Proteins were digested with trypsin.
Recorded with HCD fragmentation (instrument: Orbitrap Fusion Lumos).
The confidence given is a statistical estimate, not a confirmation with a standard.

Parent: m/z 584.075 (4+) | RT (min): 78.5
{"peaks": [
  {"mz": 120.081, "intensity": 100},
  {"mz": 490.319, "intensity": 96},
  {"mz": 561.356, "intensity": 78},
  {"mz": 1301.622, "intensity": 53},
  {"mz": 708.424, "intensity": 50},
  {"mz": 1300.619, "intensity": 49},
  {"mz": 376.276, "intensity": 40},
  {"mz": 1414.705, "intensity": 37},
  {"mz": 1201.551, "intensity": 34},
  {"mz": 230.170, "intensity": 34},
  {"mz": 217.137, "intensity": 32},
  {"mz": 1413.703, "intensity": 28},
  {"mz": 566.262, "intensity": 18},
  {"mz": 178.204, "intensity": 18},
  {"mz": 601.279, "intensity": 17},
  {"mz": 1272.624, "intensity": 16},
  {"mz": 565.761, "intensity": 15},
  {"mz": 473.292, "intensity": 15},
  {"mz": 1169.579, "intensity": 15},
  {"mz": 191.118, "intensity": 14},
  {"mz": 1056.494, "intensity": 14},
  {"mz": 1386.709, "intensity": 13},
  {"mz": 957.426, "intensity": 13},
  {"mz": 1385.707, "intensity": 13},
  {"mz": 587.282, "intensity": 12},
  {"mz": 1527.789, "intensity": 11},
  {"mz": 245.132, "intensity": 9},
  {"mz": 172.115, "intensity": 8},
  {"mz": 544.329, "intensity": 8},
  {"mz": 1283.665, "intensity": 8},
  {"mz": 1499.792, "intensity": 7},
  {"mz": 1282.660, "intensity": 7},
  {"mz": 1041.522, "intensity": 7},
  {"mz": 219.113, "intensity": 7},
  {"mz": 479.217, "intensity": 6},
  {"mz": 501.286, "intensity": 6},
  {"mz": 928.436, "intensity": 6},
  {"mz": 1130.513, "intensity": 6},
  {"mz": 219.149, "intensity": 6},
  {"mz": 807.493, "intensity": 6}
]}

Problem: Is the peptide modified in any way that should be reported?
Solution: Yes. Modification list: a TMT 6/10/11-plex tag on K18.

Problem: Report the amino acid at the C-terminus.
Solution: Lysine, written K.

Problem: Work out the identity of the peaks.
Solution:
120.081	immonium F
191.118	int. FA-CO
217.137	a2
219.113	int. FA
230.170	intact tag
245.132	b2
376.276	y1
473.292	y2-NH3
490.319	y2
544.329	y3-NH3
561.356	y3
565.761	b9++
566.262	b9++ iso1
601.279	b10++
708.424	y4
807.493	y5
1130.513	b9
1201.551	b10
1272.624	a11
1300.619	b11
1301.622	b11 iso1
1385.707	a12
1386.709	a12 iso1
1413.703	b12
1414.705	b12 iso1

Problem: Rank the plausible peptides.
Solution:
#1 MLQEDELRDAVLLVFANK(tmt)	99%

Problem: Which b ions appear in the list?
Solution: b2, b9, b10, b11 and b12.

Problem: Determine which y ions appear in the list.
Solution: y1, y2, y3, y4 and y5.

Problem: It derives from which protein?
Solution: ADP-ribosylation factor 5 (Arf5, P84084), residues 110 to 127.

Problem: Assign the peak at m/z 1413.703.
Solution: The peak at m/z 1413.703 belongs to b12, i.e. the first 12 residues (MLQEDELRDAVL), charge 1+.